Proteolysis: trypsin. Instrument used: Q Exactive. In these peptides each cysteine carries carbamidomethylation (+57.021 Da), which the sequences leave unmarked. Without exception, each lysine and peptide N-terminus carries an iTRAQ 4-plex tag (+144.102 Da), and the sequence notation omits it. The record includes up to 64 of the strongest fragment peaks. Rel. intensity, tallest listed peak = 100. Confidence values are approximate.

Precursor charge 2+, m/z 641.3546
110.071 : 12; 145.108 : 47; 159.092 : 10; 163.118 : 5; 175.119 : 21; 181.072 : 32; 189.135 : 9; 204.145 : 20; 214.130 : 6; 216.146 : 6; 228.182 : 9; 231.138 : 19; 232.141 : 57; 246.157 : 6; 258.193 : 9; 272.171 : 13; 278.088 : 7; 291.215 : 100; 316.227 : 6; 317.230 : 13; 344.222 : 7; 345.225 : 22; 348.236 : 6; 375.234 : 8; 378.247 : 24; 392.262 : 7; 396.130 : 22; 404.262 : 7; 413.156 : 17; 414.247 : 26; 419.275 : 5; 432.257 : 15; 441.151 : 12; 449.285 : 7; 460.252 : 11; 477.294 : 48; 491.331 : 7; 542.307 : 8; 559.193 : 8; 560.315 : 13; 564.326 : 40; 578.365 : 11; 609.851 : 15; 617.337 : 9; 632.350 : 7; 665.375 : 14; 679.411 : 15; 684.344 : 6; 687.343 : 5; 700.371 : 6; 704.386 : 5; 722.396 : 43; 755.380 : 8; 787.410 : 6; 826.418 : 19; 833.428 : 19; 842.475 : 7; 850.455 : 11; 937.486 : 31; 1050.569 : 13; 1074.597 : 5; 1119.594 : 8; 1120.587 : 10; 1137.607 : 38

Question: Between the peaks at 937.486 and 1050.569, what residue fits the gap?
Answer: The gap equals 113.083 and corresponds to leucine or isoleucine (L/I), which has a residue mass of 113.084.

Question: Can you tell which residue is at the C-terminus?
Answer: Lysine, symbol K.

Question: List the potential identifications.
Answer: {"SLSQGTSWK": "99%"}

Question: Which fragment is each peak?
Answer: whole tag (145.11), imm W (159.09), a1 (204.15), b1 (232.14), y1 (291.22), a2 (317.23), b2 (345.23), a3 (404.26), b3-H2O (414.25), b3 (432.26), y2 (477.29), b4-H2O (542.31), b4 (560.32), y3 (564.33), b5 (617.34), prec-H2O^2 (632.35), y4 (665.38), b6-H2O (700.37), y5-H2O (704.39), y5 (722.40), b7-H2O (787.41), y6-NH3 (833.43), y6 (850.46), y7 (937.49), y8 (1050.57)